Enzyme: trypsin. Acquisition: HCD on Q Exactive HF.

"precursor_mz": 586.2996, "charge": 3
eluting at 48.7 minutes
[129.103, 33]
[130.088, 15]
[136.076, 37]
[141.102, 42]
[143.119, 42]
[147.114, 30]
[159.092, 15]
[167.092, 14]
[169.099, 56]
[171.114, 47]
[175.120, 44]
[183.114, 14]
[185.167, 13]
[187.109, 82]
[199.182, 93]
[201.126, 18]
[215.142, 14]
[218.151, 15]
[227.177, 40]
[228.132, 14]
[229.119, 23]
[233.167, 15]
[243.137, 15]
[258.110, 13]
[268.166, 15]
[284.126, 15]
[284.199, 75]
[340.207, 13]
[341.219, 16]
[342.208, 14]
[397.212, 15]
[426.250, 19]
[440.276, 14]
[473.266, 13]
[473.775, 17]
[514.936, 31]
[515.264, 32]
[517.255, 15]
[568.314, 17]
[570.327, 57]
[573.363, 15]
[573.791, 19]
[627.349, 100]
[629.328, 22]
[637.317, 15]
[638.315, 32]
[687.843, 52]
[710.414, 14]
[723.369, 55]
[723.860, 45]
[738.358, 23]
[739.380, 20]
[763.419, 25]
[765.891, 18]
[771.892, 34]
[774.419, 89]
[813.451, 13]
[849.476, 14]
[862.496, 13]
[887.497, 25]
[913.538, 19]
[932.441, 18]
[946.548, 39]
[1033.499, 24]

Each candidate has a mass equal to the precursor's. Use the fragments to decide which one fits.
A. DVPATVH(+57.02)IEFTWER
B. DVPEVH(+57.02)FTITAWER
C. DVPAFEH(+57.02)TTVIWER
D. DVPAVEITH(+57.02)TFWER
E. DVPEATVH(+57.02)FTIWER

DVPAVEITH(+57.02)TFWER, labeled D.

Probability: 90%
Fragment assignments: 187.109 = a2, 723.369 = y11^2, 687.843 = y10^2, 175.120 = y1, 771.892 = y12^2, 638.315 = y9^2, 1033.499 = y7, 738.358 = y5, 573.791 = y8^2, 932.441 = y6, 268.166 = internal-VPA, 397.212 = internal-PAVE, 159.092 = imm. W, 517.255 = y7^2, 637.317 = y4